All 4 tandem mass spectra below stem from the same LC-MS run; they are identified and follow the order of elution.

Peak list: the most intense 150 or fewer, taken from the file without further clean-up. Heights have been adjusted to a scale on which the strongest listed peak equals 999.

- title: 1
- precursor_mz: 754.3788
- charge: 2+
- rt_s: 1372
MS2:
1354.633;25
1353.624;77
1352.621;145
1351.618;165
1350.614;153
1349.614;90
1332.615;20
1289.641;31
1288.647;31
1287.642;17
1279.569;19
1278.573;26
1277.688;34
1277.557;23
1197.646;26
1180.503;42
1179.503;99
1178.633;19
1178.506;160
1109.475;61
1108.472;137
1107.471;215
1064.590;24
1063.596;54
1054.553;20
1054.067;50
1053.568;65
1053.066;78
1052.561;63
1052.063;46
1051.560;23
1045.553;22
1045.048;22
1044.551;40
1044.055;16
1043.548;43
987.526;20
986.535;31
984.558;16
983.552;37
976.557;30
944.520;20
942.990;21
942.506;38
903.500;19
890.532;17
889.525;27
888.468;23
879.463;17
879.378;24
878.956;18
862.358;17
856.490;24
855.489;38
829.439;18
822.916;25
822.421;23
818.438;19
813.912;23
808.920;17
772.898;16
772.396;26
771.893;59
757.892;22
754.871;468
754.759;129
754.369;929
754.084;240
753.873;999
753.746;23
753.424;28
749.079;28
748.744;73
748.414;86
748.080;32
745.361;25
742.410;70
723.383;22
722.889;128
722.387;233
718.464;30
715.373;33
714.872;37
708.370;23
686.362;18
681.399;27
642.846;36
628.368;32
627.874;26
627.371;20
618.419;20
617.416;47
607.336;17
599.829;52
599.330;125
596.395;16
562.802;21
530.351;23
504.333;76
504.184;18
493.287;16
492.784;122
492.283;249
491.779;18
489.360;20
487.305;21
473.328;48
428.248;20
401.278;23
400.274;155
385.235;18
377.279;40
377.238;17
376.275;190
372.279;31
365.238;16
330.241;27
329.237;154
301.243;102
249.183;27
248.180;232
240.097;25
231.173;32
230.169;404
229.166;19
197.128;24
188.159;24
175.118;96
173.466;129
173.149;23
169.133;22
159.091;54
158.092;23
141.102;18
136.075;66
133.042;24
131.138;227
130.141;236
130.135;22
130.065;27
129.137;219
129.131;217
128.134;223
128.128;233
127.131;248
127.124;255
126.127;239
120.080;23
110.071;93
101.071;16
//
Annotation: 126.127 reporter, 127.124 reporter, 127.131 reporter, 128.128 reporter, 128.134 reporter, 129.131 reporter, 129.137 reporter, 130.135 reporter, 130.141 reporter, 131.138 reporter, 133.042 imm(C(cam)), 158.092 y1-NH3, 175.118 y1, 230.169 whole tag, 231.173 whole tag isotope, 301.243 a1, 329.237 b1, 330.241 b1 isotope, 372.279 a2, 400.274 b2, 401.278 b2 isotope, 504.184 y4-NH3, 628.368 b4, 742.410 b5, 745.361 precursor-NH3++, 753.873 precursor++, 754.369 precursor++ isotope, 754.871 precursor++ 2nd isotope, 855.489 b6, 856.490 b6 isotope, 862.358 y7-NH3, 879.378 y7, 986.535 b7, 1043.548 b8, 1044.551 b8 isotope, 1045.553 b8 2nd isotope, 1107.471 y9, 1108.472 y9 isotope, 1109.475 y9 2nd isotope, 1178.506 y10, 1179.503 y10 isotope, 1180.503 y10 2nd isotope, 1332.615 b10
First choice: (+229.16)-VAPMNLMGC(+57.02)ER with an M+1 precursor, 99%
From protein: Exocyst complex component Sec8 (CTHT_0061930, G0SE01) | Protein positions: 993-1003 | Precursor neutral mass: 1506.743 Da (M+1 peak) | Residues whose order the peaks leave open: P3-M4, C9-E10

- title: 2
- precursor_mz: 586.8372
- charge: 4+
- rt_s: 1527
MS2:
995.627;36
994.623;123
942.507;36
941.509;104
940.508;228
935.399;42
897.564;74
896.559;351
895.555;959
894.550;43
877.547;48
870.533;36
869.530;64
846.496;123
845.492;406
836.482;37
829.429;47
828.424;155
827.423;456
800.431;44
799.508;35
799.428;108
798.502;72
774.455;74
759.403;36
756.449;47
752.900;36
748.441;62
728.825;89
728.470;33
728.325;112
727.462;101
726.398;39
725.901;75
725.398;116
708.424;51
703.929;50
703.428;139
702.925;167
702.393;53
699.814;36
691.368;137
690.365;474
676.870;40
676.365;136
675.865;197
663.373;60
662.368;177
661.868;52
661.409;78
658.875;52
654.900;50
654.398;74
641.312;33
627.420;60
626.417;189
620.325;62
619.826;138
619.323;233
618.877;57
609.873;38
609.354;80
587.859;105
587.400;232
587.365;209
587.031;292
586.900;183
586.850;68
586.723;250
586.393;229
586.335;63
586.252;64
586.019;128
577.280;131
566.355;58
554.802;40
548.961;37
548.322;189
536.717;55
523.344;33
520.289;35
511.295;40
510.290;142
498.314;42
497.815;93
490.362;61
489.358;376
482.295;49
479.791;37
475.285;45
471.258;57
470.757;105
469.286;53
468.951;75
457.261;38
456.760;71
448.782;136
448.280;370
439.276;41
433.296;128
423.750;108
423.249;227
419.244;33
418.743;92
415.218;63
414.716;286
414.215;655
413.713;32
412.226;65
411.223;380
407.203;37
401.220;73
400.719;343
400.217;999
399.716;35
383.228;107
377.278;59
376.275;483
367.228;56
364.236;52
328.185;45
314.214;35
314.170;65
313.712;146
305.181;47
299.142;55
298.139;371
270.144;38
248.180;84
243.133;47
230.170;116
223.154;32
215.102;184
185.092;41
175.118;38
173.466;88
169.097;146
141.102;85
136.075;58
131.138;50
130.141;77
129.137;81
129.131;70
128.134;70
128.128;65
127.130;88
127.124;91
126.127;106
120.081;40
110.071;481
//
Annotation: 110.071 imm(H), 126.127 reporter, 127.124 reporter, 127.130 reporter, 128.128 reporter, 128.134 reporter, 129.131 reporter, 129.137 reporter, 130.141 reporter, 131.138 reporter, 141.102 int(PA-CO), 169.097 int(PA), 230.170 whole tag, 243.133 int(EI), 270.144 int(PAT), 298.139 int(PAE), 299.142 int(PAE) isotope, 313.712 y3++, 314.170 int(AEI), 314.214 y3++ isotope, 364.236 y4++, 376.275 y1, 377.278 y1 isotope, 407.203 int(PATH), 411.223 int(LPAE), 412.226 int(LPAE) isotope, 414.215 b4++, 414.716 b4++ isotope, 415.218 b4++ 2nd isotope, 439.276 y6-H2O++, 448.280 y6++, 448.782 y6++ isotope, 468.951 y11+++, 469.286 y11+++ isotope, 470.757 b5++, 471.258 b5++ isotope, 489.358 y2, 490.362 y2 isotope, 497.815 y7++, 498.314 y7++ isotope, 510.290 int(PAEIV), 511.295 int(PAEIV) isotope, 520.289 int(PATHI), 554.802 b7++, 577.280 b2, 609.873 y9-H2O++, 618.877 y9++, 619.323 b8++, 619.826 b8++ isotope, 620.325 b8++ 2nd isotope, 626.417 y3, 627.420 y3 isotope, 654.398 y10++, 654.900 y10++ isotope, 662.368 a3, 663.373 a3 isotope, 675.865 b9++, 676.365 b9++ isotope, 676.870 b9++ 2nd isotope, 690.365 b3, 691.368 b3 isotope, 702.925 y11++, 703.428 y11++ isotope, 703.929 y11++ 2nd isotope, 725.398 b10++, 725.901 b10++ isotope, 726.398 b10++ 2nd isotope, 727.462 y4, 728.470 y4 isotope, 798.502 y5, 799.428 a4, 799.508 y5 isotope, 800.431 a4 isotope, 827.423 b4, 828.424 b4 isotope, 829.429 b4 2nd isotope, 877.547 y6-H2O, 895.555 y6, 896.559 y6 isotope, 897.564 y6 2nd isotope, 940.508 b5, 941.509 b5 isotope, 942.507 b5 2nd isotope, 994.623 y7, 995.627 y7 isotope
First choice: (+229.16)-EW(+31.99)LHLPAEIVPATHIK(+229.16), 90%
Mass error: -6.8 ppm | From protein: 40S ribosomal protein s10-like protein (CTHT_0002610, G0RZD8) | Protein positions: 76-91 | Precursor neutral mass: 2343.320 Da | Residues whose order the peaks leave open: E1-W2

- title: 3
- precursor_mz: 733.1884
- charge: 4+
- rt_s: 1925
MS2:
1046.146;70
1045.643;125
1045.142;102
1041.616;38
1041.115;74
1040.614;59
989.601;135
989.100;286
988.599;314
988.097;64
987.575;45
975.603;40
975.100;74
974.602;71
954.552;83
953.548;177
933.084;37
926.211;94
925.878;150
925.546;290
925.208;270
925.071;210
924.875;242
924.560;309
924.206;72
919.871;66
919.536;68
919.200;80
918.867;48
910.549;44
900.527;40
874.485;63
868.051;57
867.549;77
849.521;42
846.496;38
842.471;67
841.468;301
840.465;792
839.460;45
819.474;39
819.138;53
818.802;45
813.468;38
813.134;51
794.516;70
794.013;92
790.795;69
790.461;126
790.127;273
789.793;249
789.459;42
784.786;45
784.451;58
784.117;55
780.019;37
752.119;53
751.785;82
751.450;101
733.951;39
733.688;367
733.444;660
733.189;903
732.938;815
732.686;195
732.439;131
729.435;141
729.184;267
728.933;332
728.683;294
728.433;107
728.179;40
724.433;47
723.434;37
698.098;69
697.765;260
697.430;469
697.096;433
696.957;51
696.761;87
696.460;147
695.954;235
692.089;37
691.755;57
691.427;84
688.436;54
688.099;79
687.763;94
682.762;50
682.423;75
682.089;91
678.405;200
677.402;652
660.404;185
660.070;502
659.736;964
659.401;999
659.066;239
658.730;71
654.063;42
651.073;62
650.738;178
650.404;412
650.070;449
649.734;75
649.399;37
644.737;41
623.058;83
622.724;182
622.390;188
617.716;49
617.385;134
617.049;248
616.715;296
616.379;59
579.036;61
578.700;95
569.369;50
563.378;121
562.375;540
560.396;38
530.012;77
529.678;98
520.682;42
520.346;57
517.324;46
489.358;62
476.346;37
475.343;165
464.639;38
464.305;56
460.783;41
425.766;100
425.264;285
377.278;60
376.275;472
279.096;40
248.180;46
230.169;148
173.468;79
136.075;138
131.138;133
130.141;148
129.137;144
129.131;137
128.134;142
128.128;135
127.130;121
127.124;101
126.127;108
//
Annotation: 126.127 reporter, 127.124 reporter, 127.130 reporter, 128.128 reporter, 128.134 reporter, 129.131 reporter, 129.137 reporter, 130.141 reporter, 131.138 reporter, 136.075 imm(Y), 230.169 whole tag, 279.096 int(YD), 376.275 y1, 377.278 y1 isotope, 425.264 b3++, 425.766 b3++ isotope, 460.783 b4++, 464.305 b6+++, 464.639 b6+++ isotope, 475.343 y2, 476.346 y2 isotope, 517.324 b5++, 529.678 b8+++, 530.012 b8+++ isotope, 562.375 y3, 563.378 y3 isotope, 578.700 b9+++, 579.036 b9+++ isotope, 616.715 b10+++, 617.049 b10+++ isotope, 617.385 b10+++ 2nd isotope, 617.716 b10+++ 3rd isotope, 659.401 b11+++, 659.736 b11+++ isotope, 660.070 b11+++ 2nd isotope, 660.404 b11+++ 3rd isotope, 677.402 y4, 678.405 y4 isotope, 695.954 b6++, 696.460 b6++ isotope, 696.957 b6++ 2nd isotope, 697.096 b12+++, 697.430 b12+++ isotope, 697.765 b12+++ 2nd isotope, 698.098 b12+++ 3rd isotope, 728.433 precursor-H2O++++, 728.683 precursor-NH3++++, 728.933 precursor-NH3++++ isotope, 729.184 precursor-NH3++++ 2nd isotope, 729.435 precursor-NH3++++ 3rd isotope, 732.938 precursor++++, 733.189 precursor++++ isotope, 733.444 precursor++++ 2nd isotope, 751.450 b13+++, 751.785 b13+++ isotope, 752.119 b13+++ 2nd isotope, 789.793 b14+++, 790.127 b14+++ isotope, 790.461 b14+++ 2nd isotope, 790.795 b14+++ 3rd isotope, 794.013 b8++, 794.516 b8++ isotope, 818.802 b15+++, 819.138 b15+++ isotope, 819.474 b15+++ 2nd isotope, 840.465 y5, 841.468 y5 isotope, 842.471 y5 2nd isotope, 849.521 b3, 867.549 b9++, 868.051 b9++ isotope, 953.548 y6, 954.552 y6 isotope, 988.599 b11++, 989.100 b11++ isotope, 989.601 b11++ 2nd isotope, 1040.614 y14++, 1041.115 y14++ isotope, 1041.616 y14++ 2nd isotope, 1045.142 b12++, 1045.643 b12++ isotope, 1046.146 b12++ 2nd isotope
First choice: (+229.16)-FK(+229.16)DALK(+229.16)PVFNQLYDSVK(+229.16) with an M+1 precursor, 99%
From protein: Ketol-acid reductoisomerase, mitochondrial (CTHT_0051680, G0SDG3) | Protein positions: 340-356 | Precursor neutral mass: 2928.724 Da (M+1 peak) | Residues whose order the peaks leave open: F1-D3, P7-V8

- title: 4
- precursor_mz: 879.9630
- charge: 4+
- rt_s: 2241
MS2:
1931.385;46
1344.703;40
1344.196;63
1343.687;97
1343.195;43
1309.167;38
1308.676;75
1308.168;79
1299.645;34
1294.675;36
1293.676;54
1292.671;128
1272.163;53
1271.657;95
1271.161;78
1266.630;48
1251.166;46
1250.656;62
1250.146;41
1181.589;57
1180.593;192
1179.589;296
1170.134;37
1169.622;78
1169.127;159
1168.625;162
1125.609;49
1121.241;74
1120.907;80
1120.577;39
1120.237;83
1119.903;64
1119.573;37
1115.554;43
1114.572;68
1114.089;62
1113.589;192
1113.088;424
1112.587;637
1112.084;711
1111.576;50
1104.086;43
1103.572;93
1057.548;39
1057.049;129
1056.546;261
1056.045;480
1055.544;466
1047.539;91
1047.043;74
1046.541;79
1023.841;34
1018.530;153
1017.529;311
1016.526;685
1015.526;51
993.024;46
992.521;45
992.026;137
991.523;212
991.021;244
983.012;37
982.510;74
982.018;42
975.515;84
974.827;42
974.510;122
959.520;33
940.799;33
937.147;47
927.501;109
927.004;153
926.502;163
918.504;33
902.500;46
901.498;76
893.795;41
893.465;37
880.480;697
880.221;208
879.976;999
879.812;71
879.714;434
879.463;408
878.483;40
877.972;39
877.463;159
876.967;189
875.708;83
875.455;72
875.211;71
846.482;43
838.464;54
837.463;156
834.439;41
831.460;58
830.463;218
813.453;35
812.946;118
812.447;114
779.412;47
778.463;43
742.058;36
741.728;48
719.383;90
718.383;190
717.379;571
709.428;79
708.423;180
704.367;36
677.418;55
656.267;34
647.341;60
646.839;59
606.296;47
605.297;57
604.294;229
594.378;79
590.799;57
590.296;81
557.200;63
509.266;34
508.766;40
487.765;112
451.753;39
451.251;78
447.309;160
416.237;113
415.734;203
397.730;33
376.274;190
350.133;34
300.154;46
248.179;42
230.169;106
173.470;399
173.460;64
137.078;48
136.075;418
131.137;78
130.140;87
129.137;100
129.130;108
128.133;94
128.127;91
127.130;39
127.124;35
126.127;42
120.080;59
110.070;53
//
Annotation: 110.070 imm(H), 120.080 imm(F), 126.127 reporter, 127.124 reporter, 127.130 reporter, 128.127 reporter, 128.133 reporter, 129.130 reporter, 129.137 reporter, 130.140 reporter, 131.137 reporter, 136.075 imm(Y), 137.078 imm(Y) isotope, 230.169 whole tag, 300.154 int(ADL), 350.133 int(ADY), 376.274 y1, 447.309 y2, 487.765 y6++, 594.378 y3, 604.294 b4, 605.297 b4 isotope, 606.296 b4 2nd isotope, 708.423 y4, 709.428 y4 isotope, 717.379 b5, 718.383 b5 isotope, 719.383 b5 2nd isotope, 741.728 y14+++, 742.058 y14+++ isotope, 779.412 y15+++, 812.447 y9++, 812.946 y9++ isotope, 813.453 y9++ 2nd isotope, 830.463 b6, 831.460 b6 isotope, 837.463 y5, 838.464 y5 isotope, 875.211 precursor-NH3++++, 875.455 precursor-NH3++++ isotope, 875.708 precursor-NH3++++ 2nd isotope, 876.967 y10++, 877.463 y10++ isotope, 877.972 y10++ 2nd isotope, 879.463 precursor++++, 879.714 precursor++++ isotope, 893.465 b19+++, 893.795 b19+++ isotope, 901.498 b7, 902.500 b7 isotope, 926.502 y11++, 927.004 y11++ isotope, 927.501 y11++ 2nd isotope, 982.018 y12-H2O++, 982.510 y12-NH3++, 983.012 y12-NH3++ isotope, 991.021 y12++, 991.523 y12++ isotope, 992.026 y12++ 2nd isotope, 992.521 y12++ 3rd isotope, 1016.526 b8, 1017.529 b8 isotope, 1018.530 b8 2nd isotope, 1046.541 y13-H2O++, 1047.043 y13-H2O++ isotope, 1047.539 y13-H2O++ 2nd isotope, 1055.544 y13++, 1056.045 y13++ isotope, 1056.546 y13++ 2nd isotope, 1057.049 y13++ 3rd isotope, 1103.572 y7, 1112.084 y14++, 1112.587 y14++ isotope, 1113.088 y14++ 2nd isotope, 1113.589 y14++ 3rd isotope, 1168.625 y15++, 1169.127 y15++ isotope, 1169.622 y15++ 2nd isotope, 1179.589 b9, 1180.593 b9 isotope, 1181.589 b9 2nd isotope, 1250.146 y16++, 1250.656 y16++ isotope, 1251.166 y16++ 2nd isotope, 1266.630 y8, 1271.161 b18++, 1271.657 b18++ isotope, 1272.163 b18++ 2nd isotope, 1292.671 b10, 1293.676 b10 isotope, 1294.675 b10 2nd isotope, 1343.195 y18++, 1343.687 y18++ isotope, 1344.196 y18++ 2nd isotope, 1344.703 y18++ 3rd isotope
First choice: (+229.16)-MGADLIADYIIEEVEK(+229.16)YEHENFAK(+229.16) with an M+2 precursor, 99%
From protein: Trehalose synthase-like protein (CTHT_0019540, G0S338) | Protein positions: 398-421 | Precursor neutral mass: 3515.823 Da (M+2 peak) | Residues whose order the peaks leave open: M1-D4

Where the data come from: The sample comes from Thermochaetoides thermophila. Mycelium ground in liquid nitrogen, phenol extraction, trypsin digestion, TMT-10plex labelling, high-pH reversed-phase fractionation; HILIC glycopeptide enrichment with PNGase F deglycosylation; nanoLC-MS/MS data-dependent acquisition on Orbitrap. Cleavage enzyme: trypsin. Mass spectrometer: Q Exactive Plus. Fragmentation method: HCD.